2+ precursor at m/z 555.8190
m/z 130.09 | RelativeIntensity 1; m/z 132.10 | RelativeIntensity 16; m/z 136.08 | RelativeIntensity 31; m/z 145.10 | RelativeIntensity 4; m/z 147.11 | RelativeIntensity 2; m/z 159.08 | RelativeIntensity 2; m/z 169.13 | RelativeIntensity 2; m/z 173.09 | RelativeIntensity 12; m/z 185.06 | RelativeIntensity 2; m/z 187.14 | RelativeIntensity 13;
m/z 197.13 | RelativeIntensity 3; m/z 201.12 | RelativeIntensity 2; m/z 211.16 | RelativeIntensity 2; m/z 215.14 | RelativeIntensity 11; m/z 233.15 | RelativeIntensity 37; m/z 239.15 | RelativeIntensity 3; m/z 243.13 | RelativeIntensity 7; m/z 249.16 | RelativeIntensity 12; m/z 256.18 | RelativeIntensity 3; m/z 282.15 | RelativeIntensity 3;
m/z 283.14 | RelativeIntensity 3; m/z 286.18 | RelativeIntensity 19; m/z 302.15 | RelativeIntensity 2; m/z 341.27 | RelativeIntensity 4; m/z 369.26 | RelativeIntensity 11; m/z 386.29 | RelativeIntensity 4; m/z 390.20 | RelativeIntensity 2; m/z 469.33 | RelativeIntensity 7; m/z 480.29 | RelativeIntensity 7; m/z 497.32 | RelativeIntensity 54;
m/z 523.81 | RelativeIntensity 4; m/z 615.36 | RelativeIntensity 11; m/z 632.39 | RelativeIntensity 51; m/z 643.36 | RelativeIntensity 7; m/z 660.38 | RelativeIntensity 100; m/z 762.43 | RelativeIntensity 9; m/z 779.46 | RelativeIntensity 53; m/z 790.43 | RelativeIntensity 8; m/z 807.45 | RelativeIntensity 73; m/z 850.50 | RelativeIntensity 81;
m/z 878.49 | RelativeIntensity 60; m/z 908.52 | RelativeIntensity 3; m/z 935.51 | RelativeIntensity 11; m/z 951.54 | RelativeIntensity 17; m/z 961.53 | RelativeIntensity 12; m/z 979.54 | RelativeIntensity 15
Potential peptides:
* RVIQYFATI | 99%
PTMs: none
Chemical formula: C53H83N13O13
Monoisotopic mass: 1109.6233 Da
Intensity explained: 89%
Bonds covered: 7 of 8
Precursor neutral mass: 1109.623 Da
Termini: one end was not made by the enzyme
Order not fixed by the main ion series: R1-V2
Fragment annotation: 132.10 [y1] | 233.15 [y2] | 256.18 [b2] | 369.26 [b3] | 497.32 [b4] | 249.16 [b4++] | 660.38 [b5] | 807.45 [b6] | 878.49 [b7] | 979.54 [b8] | 215.14 [y2-H2O] | 286.18 [y3-H2O] | 239.15 [b2-NH3] | 480.29 [b4-NH3] | 643.36 [b5-NH3] | 790.43 [b6-NH3] | 961.53 [b8-H2O] | 341.27 [a3] | 469.33 [a4] | 632.39 [a5] | 779.46 [a6] | 850.50 [a7] | 951.54 [a8] | 145.10 [internal-AT-CO] | 173.09 [internal-AT] | 136.08 [immonium Y]

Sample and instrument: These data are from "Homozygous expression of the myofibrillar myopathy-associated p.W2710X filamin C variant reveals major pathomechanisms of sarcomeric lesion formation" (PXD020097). The sample was taken from Mus musculus. The sample: material: soleus muscle fiber sarcoplasm, laser-microdissected; extract: tryptic digest. The sample was digested using trypsin. The experiment used Q Exactive as its mass spectrometer.